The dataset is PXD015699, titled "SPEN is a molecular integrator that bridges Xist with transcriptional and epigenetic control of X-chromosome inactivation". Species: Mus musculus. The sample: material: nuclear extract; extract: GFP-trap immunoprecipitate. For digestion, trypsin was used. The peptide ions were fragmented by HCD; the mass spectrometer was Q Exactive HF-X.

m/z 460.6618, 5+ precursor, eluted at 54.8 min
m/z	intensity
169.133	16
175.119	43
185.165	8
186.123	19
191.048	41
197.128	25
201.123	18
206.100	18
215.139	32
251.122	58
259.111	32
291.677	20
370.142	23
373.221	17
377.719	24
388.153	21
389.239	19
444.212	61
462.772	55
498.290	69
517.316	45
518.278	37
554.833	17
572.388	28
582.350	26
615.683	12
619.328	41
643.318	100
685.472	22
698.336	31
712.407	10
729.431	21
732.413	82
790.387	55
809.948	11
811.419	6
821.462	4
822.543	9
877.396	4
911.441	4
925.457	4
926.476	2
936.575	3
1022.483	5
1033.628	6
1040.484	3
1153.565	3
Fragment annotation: 517.316 [y9++]; 175.119 [y1+]; 215.139 [a2+]; 572.388 [y5+]; 685.472 [y6+]; 809.948 [y14++]; 1033.628 [y9+]; 925.457 [b8+]; 1153.565 [b10+]; 936.575 [y8+]
Potential peptides:
1. LENVPKEDLDLPNHLVGLKR 0.90
Modified residues: none
Elemental formula: C102H171N29O31
Precursor error: +1.3 ppm
Intensity explained: 16%
Cleavages seen: 8 of 19
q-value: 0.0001
Species: Mus musculus
Measured neutral mass: 2298.273 Da